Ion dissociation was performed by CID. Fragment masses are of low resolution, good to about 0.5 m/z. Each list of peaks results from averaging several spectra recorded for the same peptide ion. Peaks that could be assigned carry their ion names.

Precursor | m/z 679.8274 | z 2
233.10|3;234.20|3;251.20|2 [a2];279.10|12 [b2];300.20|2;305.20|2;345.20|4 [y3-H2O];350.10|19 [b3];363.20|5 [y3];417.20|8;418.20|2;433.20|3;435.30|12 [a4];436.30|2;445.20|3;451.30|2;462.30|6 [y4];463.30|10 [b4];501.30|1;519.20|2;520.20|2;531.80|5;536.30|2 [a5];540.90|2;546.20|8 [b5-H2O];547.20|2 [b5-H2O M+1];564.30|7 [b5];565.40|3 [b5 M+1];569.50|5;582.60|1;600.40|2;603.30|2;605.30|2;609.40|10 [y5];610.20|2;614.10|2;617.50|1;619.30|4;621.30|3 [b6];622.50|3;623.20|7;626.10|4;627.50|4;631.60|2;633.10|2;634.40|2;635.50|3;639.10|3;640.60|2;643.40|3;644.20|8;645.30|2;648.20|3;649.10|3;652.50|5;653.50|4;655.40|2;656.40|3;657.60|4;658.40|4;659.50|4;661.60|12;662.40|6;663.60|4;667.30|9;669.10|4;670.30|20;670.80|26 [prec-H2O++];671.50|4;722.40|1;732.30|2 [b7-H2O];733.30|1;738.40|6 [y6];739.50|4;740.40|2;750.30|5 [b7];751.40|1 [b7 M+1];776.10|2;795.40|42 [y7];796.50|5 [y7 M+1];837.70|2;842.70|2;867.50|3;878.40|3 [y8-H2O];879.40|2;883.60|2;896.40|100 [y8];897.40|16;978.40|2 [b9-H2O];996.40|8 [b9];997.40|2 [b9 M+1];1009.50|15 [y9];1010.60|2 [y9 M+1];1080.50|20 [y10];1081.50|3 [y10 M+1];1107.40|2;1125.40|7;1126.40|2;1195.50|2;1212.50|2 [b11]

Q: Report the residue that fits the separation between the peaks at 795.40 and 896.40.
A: A residue mass of 101.05, that of threonine (T), matches the observed gap of 101.00.

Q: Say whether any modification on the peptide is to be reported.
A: None to report.

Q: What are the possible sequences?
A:
* YDAITGEFVESK | secure

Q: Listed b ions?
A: b2, b3, b4, b5, b6, b7, b9 and b11.

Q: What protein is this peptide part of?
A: Eukaryotic translation initiation factor 3 subunit I (sum1, P79083), residues 174 to 185.